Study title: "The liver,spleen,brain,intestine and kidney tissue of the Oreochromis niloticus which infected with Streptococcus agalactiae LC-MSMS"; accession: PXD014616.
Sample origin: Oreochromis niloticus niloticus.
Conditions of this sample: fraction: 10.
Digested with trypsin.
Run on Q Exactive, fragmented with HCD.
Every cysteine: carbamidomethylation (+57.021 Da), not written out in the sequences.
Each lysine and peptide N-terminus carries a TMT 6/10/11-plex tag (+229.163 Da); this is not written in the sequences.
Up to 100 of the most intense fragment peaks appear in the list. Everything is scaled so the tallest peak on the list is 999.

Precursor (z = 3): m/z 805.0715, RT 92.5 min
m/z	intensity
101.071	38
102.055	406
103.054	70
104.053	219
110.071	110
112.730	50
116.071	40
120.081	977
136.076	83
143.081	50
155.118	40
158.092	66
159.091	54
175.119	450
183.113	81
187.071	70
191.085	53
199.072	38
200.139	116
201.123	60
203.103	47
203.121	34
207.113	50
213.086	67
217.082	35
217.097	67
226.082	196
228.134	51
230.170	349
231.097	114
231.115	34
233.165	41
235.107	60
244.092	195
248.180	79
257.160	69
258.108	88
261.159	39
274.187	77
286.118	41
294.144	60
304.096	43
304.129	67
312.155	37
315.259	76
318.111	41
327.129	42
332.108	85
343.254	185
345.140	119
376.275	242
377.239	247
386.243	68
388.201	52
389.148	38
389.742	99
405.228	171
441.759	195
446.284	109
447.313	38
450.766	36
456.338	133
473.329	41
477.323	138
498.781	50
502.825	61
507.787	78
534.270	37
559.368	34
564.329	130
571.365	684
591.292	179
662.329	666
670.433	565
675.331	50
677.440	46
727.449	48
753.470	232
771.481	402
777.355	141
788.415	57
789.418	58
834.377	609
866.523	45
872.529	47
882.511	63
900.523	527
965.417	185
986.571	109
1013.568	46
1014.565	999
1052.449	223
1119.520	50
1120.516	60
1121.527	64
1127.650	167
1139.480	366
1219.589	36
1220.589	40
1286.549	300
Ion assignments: 175.119 y1 +R, 274.187 y2 +V, 405.228 y3 +M, 534.270 y4 +E, 591.292 y5 +G, 662.329 y6 +A, 777.355 y7 +D, 834.377 y8 +G, 965.417 y9 +M, 1052.449 y10 +S, 1139.480 y11 +S, 1286.549 y12 +F, 343.254 b1 +I, 456.338 b2 +L, 571.365 b3 +D, 670.433 b4 +V, 771.481 b5 +T, 900.523 b6 +E, 1014.565 b7 +N, 1127.650 b8 +I, 158.092 y1-NH3, 257.160 y2-NH3, 388.201 y3-NH3, 753.470 b5-H2O, 882.511 b6-H2O, 315.259 a1, 872.529 a6, 986.571 a7, 183.113 internal VT-H2O, 187.071 internal DA, 200.139 internal NI-CO, 201.123 internal VT, 203.103 internal TE-CO, 203.121 internal MV-CO, 207.113 internal FS-CO, 213.086 internal TE-H2O, 217.097 internal FS-H2O, 226.082 internal EN-H2O, 228.134 internal NI, 231.097 internal TE, 231.115 internal MV, 233.165 internal IF-CO, 235.107 internal FS, 244.092 internal EN, 258.108 internal AGE, 261.159 internal IF, 304.096 internal MGD, 318.111 internal GEM, 327.129 internal TEN-H2O, 345.140 internal TEN, 389.148 internal AGEM, 102.055 immonium E, 104.053 immonium M, 120.081 immonium F, 230.170 intact tag
Candidate: ILDVTENIFSSMGDAGEMVR
Chance of being right: 0.99
Close rivals: none close
Modified residues: only the fixed ones
Mass error: +2.4 ppm
Intensity explained: 78%
Bond coverage: 19 of 19
Protein match: Talin 1 (TLN1, I3K0F0)
Protein's organism: Oreochromis niloticus
Neutral mass: 2412.193 Da